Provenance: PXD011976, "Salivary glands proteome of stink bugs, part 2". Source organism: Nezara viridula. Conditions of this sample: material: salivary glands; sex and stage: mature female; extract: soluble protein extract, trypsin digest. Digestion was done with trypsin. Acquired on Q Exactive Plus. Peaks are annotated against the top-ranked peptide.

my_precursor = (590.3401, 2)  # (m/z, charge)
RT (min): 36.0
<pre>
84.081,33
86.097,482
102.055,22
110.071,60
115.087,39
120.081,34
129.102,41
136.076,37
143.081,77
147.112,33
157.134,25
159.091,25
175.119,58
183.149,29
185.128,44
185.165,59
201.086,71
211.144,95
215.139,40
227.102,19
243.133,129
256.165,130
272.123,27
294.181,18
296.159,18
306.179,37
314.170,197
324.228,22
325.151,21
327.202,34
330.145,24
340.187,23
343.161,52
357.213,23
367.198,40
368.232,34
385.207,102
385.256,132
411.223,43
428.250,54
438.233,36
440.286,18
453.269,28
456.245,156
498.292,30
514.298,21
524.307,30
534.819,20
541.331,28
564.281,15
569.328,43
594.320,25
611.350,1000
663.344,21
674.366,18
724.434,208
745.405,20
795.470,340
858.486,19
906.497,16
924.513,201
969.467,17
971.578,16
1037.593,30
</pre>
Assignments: 86.10: Imm-L/I, 102.06: Imm-E, 115.09: a2, 143.08: b2, 157.13: internal AL-28, 175.12: y1, 183.15: internal LP-28, 185.13: internal AL, 201.09: internal EA, 211.14: internal LP, 215.14: internal LE-28, 227.10: internal PE, 243.13: internal LE, 256.17: b3, 296.16: internal ALE-18, 306.18: y5^2+, 314.17: internal ALE, 340.19: internal LPE, 357.21: a4, 367.20: b4-18, 368.23: y3-17, 385.21: b4, 385.26: y3, 411.22: internal EALP, 428.25: a5, 438.23: b5-18, 456.25: b5, 514.30: y4, 541.33: a6, 569.33: b6, 594.32: y5-17, 611.35: y5, 724.43: y6, 795.47: y7, 906.50: y8-18, 924.51: y8, 1037.59: y9
Ranked matches:
- AALEALPEPLR (confidence 0.99)
Mods: none
Formula: C53H90N14O16
Calculated mass: 1178.6659 Da
Explained intensity: 84%
Cleavages seen: 8 of 10
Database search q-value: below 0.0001
From protein: 26S proteasome non-ATPase regulatory subunit 2 (NEZAVI_LOCUS13276, A0A9P0MVE6)
Neutral mass: 1178.666 Da
Residues the ladder does not order: P9-L10